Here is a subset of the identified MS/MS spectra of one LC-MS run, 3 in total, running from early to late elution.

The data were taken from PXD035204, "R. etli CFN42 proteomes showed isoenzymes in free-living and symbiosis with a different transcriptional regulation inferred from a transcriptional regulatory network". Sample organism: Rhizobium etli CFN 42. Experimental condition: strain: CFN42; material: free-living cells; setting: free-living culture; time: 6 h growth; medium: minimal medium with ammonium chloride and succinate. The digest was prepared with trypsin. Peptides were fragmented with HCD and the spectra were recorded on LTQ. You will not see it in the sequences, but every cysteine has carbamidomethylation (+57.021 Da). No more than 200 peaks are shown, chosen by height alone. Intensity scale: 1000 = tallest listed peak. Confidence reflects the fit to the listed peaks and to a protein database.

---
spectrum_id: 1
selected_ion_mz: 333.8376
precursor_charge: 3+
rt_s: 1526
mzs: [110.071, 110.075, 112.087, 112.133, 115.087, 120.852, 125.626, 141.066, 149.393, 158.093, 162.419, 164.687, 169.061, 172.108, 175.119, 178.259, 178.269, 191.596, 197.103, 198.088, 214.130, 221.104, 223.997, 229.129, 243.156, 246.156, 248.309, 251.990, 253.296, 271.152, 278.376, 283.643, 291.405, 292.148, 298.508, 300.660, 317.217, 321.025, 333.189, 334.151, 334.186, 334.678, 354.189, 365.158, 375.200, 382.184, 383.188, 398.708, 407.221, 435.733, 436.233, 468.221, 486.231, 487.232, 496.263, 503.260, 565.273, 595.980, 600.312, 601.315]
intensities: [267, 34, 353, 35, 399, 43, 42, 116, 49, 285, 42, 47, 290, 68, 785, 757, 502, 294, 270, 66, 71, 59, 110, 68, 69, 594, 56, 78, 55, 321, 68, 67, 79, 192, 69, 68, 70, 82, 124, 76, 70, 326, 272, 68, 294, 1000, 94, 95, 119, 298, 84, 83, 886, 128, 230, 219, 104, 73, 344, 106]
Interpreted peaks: 175.12 y1, 246.16 y2, 375.20 y3, 503.26 y4, 600.31 y5, 300.66 y5^2, 407.22 y7^2, 435.73 y8^2, 158.09 y1-17, 229.13 y2-17, 486.23 y4-17, 292.15 y5-17^2, 398.71 y7-17^2, 169.06 b2-18, 382.18 b4-18, 191.60 b4-18^2, 214.13 internal-GR, 271.15 internal-GGR, 112.09 immonium R-17, 383.19 b4-18 13C, 436.23 y8^2 13C, 487.23 y4-17 13C, 601.32 y5 13C
Hits:
#1 EGGRPQQ[Deamidated]AR	very high, 98%

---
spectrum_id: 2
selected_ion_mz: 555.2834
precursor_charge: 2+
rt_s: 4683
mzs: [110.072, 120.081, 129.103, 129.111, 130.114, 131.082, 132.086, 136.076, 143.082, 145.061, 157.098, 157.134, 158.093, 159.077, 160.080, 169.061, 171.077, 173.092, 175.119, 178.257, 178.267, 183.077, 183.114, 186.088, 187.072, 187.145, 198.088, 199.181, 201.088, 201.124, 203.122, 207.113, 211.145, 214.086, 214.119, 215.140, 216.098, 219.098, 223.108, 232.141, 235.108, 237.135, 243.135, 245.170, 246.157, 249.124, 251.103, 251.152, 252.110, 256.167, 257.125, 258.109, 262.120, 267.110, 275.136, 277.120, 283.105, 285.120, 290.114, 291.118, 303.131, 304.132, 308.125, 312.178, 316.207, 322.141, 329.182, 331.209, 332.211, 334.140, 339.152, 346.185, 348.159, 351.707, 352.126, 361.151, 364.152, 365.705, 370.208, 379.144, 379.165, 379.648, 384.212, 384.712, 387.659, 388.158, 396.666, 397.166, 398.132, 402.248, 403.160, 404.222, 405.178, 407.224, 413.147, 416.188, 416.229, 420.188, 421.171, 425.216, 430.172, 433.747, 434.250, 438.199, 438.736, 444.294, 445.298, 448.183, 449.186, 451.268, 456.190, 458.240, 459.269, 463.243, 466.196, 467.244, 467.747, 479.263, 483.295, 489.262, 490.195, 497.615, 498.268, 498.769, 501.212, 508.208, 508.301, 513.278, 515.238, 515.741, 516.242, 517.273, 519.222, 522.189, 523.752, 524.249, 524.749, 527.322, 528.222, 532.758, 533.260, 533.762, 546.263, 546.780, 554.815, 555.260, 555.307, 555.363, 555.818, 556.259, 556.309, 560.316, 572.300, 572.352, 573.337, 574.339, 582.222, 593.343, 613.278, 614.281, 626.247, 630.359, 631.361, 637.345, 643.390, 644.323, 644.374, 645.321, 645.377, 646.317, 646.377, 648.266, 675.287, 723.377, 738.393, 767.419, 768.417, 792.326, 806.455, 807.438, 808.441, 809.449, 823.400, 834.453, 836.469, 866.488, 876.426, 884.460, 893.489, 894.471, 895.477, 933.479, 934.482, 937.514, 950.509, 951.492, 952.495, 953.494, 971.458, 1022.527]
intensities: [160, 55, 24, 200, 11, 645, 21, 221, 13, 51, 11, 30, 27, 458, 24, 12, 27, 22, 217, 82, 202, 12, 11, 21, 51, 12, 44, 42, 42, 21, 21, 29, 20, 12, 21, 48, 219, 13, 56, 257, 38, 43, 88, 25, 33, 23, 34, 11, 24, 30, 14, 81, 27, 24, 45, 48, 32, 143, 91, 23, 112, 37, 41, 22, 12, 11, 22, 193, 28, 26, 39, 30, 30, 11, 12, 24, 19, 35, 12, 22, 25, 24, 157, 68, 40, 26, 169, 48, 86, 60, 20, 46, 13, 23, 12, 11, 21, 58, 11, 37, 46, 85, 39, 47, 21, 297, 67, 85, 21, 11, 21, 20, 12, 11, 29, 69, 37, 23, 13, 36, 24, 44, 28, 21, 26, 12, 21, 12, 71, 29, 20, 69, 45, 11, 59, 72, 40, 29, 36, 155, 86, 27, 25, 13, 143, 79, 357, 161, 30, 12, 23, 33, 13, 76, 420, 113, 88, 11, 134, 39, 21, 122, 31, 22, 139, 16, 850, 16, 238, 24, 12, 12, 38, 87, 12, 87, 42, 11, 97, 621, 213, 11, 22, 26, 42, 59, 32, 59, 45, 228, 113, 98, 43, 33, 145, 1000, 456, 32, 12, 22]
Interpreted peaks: 175.12 y1, 232.14 y2, 331.21 y3, 444.29 y4, 573.34 y5, 644.37 y6, 807.44 y7, 404.22 y7^2, 894.47 y8, 951.49 y9, 1022.53 y10, 159.08 b2, 216.10 b3, 303.13 b4, 466.20 b5, 158.09 y1-17, 438.74 y8-18^2, 933.48 y9-18, 467.24 y9-18^2, 198.09 b3-18, 285.12 b4-18, 448.18 b5-18, 519.22 b6-18, 648.27 b7-18, 131.08 a2, 275.14 a4, 438.20 a5, 129.10 internal-VG-28, 145.06 internal-GS, 157.10 internal-VG, 173.09 internal-AQ[Deamidated]-28, 201.09 internal-AQ[Deamidated], 207.11 internal-YA-28, 215.14 internal-Q[Deamidated]L-28, 223.11 internal-SY-28, 235.11 internal-YA, 243.14 internal-Q[Deamidated]L, 251.10 internal-SY, 290.11 internal-GSY-18, 304.13 internal-SYA-18, 308.13 internal-GSY, 322.14 internal-SYA, 364.15 internal-YAQ[Deamidated], 379.17 internal-AGSY, 136.08 immonium Y, 132.09 a2 13C, 160.08 b2 13C, 291.12 internal-GSY-18 13C, 332.21 y3 13C, 445.30 y4 13C, 449.19 b5-18 13C, 467.75 y9-18^2 13C, 574.34 y5 13C, 645.38 y6 13C, 646.38 y6 13C2, 808.44 y7 13C, 809.45 y7 13C2, 895.48 y8 13C, 934.48 y9-18 13C, 952.50 y9 13C, 953.49 y9 13C2
Hits:
#1 SAGSYAQ[Deamidated]LVGR	very high, 99%

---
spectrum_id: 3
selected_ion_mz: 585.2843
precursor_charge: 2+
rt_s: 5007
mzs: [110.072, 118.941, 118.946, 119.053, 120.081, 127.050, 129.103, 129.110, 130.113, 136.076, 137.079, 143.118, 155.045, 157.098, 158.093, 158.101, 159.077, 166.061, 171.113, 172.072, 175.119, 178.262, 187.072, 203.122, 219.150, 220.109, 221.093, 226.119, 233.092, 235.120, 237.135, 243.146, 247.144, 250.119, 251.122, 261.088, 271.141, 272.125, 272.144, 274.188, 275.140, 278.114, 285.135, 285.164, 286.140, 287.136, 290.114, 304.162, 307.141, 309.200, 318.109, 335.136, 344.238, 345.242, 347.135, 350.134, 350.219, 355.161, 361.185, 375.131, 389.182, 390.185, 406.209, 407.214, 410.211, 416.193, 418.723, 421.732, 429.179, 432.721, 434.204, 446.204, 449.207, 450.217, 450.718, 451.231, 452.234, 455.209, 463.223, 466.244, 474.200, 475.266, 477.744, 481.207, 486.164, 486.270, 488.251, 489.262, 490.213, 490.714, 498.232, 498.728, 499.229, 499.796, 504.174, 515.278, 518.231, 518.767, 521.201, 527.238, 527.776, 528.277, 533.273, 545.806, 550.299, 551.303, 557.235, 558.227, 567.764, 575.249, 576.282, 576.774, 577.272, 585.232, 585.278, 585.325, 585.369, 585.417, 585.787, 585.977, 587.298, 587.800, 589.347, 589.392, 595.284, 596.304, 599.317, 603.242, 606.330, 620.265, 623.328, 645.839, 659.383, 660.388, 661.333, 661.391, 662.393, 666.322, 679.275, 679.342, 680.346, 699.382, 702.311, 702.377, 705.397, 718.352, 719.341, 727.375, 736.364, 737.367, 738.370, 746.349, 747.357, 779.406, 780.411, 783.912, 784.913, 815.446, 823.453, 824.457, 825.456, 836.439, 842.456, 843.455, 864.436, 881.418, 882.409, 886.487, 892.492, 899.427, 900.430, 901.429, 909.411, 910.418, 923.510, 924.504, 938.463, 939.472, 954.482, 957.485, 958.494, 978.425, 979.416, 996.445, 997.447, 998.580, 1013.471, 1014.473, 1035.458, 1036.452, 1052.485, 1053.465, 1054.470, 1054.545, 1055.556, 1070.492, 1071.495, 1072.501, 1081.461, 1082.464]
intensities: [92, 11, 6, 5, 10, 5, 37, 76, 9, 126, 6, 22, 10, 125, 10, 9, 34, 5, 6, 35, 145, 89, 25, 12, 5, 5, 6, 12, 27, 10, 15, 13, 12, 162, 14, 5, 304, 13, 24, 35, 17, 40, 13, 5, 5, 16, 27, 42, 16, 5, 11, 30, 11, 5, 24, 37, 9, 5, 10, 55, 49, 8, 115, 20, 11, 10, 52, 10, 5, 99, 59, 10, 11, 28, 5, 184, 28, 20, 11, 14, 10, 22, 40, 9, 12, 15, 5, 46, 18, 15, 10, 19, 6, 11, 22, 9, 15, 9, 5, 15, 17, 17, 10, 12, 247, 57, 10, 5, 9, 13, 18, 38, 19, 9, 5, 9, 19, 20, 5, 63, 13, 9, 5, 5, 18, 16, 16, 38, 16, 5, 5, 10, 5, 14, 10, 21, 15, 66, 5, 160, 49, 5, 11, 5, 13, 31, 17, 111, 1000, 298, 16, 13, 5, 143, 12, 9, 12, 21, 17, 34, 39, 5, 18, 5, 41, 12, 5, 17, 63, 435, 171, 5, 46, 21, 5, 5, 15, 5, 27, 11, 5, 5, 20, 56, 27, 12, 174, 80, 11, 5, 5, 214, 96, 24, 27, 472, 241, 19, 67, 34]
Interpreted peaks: 175.12 y1, 304.16 y2, 451.23 y3, 550.30 y4, 679.34 y5, 736.36 y6, 899.43 y7, 450.22 y7^2, 1013.47 y8, 1070.49 y9, 157.10 b2, 271.14 b3, 434.20 b4, 620.27 b6, 719.34 b7, 158.09 y1-17, 287.14 y2-17, 533.27 y4-17, 661.33 y5-18, 718.35 y6-18, 881.42 y7-18, 882.41 y7-17, 996.45 y8-17, 498.23 y8-18^2, 498.73 y8-17^2, 1052.49 y9-18, 1053.47 y9-17, 527.24 y9-17^2, 416.19 b4-18, 474.20 b5-17, 603.24 b6-17, 702.31 b7-17, 978.43 b9-17, 129.10 a2, 243.15 a3, 406.21 a4, 576.28 precursor-18^2, 576.77 precursor-17^2, 159.08 internal-GE-28, 172.07 internal-GN, 187.07 internal-GE, 219.15 internal-VF-28, 221.09 internal-YG, 247.14 internal-VF, 250.12 internal-NY-28, 278.11 internal-NY, 286.14 internal-GEV, 335.14 internal-GNY, 350.13 internal-YGE, 449.21 internal-YGEV, 120.08 immonium F, 136.08 immonium Y, 137.08 immonium Y 13C, 158.10 b2 13C, 251.12 internal-NY-28 13C, 272.14 b3 13C, 407.21 a4 13C, 450.72 y7^2 13C, 452.23 y3 13C, 499.23 y8-17^2 13C, 551.30 y4 13C, 577.27 precursor-17^2 13C, 680.35 y5 13C, 737.37 y6 13C, 738.37 y6 13C2, 900.43 y7 13C, 901.43 y7 13C2, 997.45 y8-17 13C, 1014.47 y8 13C, 1054.47 y9-17 13C, 1071.50 y9 13C, 1072.50 y9 13C2
Hits:
#1 VGNYGEVFER	very high, 99%